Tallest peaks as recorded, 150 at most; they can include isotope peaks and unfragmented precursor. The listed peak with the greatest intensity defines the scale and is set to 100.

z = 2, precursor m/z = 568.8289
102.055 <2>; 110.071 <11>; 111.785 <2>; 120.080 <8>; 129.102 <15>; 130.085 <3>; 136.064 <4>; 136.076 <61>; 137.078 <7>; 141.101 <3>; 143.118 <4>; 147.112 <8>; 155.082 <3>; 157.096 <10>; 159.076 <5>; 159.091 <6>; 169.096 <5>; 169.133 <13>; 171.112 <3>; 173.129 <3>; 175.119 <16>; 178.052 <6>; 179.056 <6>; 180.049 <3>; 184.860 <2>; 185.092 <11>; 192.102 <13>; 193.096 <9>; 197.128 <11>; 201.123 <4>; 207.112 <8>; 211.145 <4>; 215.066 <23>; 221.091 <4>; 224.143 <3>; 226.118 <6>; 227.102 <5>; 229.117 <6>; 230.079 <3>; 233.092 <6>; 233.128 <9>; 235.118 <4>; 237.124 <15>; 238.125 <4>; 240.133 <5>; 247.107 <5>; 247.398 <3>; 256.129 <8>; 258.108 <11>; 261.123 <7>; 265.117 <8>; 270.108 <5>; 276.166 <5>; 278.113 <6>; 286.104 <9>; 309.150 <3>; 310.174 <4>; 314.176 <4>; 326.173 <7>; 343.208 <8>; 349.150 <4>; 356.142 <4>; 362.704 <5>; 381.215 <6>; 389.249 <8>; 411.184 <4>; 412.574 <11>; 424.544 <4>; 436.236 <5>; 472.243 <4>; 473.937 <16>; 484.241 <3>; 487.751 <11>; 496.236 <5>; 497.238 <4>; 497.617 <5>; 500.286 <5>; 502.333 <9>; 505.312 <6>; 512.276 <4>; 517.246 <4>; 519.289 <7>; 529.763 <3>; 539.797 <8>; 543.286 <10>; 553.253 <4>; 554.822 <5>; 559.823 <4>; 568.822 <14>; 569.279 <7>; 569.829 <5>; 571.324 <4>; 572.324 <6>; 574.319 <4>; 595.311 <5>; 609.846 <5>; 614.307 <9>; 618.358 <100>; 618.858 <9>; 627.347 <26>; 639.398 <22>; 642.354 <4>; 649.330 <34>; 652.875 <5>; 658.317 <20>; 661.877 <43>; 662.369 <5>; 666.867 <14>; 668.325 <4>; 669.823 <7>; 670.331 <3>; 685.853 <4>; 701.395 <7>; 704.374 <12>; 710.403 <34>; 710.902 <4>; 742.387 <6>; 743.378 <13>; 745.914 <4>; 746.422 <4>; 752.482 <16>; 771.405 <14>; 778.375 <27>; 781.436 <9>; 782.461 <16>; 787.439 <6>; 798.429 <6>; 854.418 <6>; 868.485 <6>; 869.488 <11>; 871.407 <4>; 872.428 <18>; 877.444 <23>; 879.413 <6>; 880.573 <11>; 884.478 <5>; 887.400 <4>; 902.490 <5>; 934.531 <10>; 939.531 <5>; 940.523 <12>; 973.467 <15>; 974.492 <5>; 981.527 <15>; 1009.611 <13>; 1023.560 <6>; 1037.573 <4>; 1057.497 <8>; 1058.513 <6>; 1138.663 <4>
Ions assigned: 129.102 (y1-H2O), 130.085 (y1-NH3), 136.076 (immonium Y), 137.078 (immonium Y M+1), 147.112 (y1), 519.289 (b5), 559.823 (p-H2O^2), 618.358 (b6), 746.422 (b7), 877.444 (b8)
Candidate sequences:
* KYVGAVQMLK [50%]

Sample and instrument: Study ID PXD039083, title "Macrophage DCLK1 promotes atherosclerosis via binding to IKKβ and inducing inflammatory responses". Organism(s): Homo sapiens. Experimental condition: strain: HEK293T; material: cell lysate immunoprecipitate; genotype: Flag-DCLK1 overexpression; extract: co-immunoprecipitation. Digestion of the proteins employed trypsin. Tandem mass spectra were obtained on Q Exactive Plus by means of HCD fragmentation.